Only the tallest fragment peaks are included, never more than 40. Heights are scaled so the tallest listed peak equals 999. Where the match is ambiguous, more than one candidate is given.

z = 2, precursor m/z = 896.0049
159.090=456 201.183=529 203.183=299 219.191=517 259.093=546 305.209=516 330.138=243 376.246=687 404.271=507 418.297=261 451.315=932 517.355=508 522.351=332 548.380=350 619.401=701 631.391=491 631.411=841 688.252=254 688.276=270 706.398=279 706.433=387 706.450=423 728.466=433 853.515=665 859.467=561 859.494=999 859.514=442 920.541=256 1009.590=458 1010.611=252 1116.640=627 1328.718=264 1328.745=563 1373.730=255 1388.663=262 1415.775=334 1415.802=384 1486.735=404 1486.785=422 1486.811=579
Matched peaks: 1116.640: y10+, 1328.718: y12+ +PD, 1415.775: y13+ +S, 376.246: b1+ +(itraq8)-A
Assignment: (itraq8)-ASPDMAVTLLEIAR
Confidence: weak, 60%

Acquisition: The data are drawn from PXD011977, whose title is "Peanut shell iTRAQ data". organism=Arachis hypogaea. Sample details: run type: fraction series; material: shell; extract: high-pH reversed-phase peptide fraction; itraq channels: mixed treatment conditions. Enzymatic digestion was performed using trypsin. Spectra were acquired on TripleTOF 5600.